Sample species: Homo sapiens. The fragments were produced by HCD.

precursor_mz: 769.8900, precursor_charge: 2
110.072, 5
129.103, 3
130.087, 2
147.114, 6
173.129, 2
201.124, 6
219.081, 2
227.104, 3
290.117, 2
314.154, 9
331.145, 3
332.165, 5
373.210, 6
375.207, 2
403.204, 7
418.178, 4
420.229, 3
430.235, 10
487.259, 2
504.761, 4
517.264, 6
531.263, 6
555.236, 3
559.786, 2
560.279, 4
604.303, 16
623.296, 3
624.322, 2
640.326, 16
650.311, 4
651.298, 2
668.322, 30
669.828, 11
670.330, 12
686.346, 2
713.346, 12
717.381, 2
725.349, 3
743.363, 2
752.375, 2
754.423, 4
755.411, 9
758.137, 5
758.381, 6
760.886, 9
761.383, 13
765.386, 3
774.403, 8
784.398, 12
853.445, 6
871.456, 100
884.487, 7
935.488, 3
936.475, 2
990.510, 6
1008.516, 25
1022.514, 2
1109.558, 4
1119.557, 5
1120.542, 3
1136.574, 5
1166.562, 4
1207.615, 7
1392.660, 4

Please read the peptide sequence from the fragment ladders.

From precursor m/z 769.8900 and charge 2+, the neutral mass comes to 1537.765 Da.

y series | from C-terminus | start H2O + H+ (19.018):
y1 147.114: +128.096 = K
y3 373.210: +226.096 = a gap, perhaps E + P
y4 430.235: +57.025 = G
y5 517.264: +87.029 = S
y6 604.303: +87.039 = S
y7 717.381: +113.078 = L/I
y8 774.403: +57.022 = G
y9 871.456: +97.053 = P
y10 1008.516: +137.060 = H
y11 1136.574: +128.058 = Q
y12 1207.615: +71.041 = A
Last y -> MH+ (whole peptide): 331.16 = an unread stretch

b series | from N-terminus | start H+ (1.007):
b2 201.124: +200.117 = a gap, perhaps L/I + S, or T + V
b3 332.165: +131.041 = M
b4 403.204: +71.039 = A
b5 531.263: +128.059 = Q
b6 668.322: +137.059 = H
b ion 935.488: +267.166 = an unread stretch
b ion 1022.514: +87.026 = S
b ion 1166.562: +144.048 = a gap, perhaps G + S
b ion 1392.660: +226.098 = a gap, perhaps E + P
From: last b ion; to: whole peptide (MH+ - H2O); difference: 128.10 = K

These steps get as far as <gap 200.117>MAQHPGLSSG<gap 226.098>K, leaving the gaps open. L is written for L/I.

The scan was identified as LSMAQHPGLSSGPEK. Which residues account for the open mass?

200.117 = LS (calculated 200.116)
226.098 = PE (calculated 226.095)
Its calculated mass is 1537.756 Da, and the precursor gives 1537.765.

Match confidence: very high, 99%
Fragment matches: 147.114 is y1; 373.210 is y3; 430.235 is y4; 517.264 is y5; 604.303 is y6; 717.381 is y7; 774.403 is y8; 871.456 is y9; 1008.516 is y10; 504.761 is y10^2; 1136.574 is y11; 1207.615 is y12; 669.828 is y13^2; 713.346 is y14^2; 201.124 is b2; 332.165 is b3; 403.204 is b4; 531.263 is b5; 668.322 is b6; 935.488 is b9; 1022.514 is b10; 1166.562 is b12; 1392.660 is b14; 129.103 is y1-H2O; 130.087 is y1-NH3; 853.445 is y9-H2O; 990.510 is y10-H2O; 1119.557 is y11-NH3; 559.786 is y11-H2O^2; 560.279 is y11-NH3^2; 314.154 is b3-H2O; 650.311 is b6-H2O; 651.298 is b6-NH3; 173.129 is a2; 375.207 is a4; 640.326 is a6; 760.886 is prec-H2O^2; 761.383 is prec-NH3^2; 219.081 is int. SM; 227.104 is int. PE; 290.117 is int. SMA; 331.145 is int. MAQ; 418.178 is int. SMAQ; 110.072 is imm. H; 670.330 is y13^2+i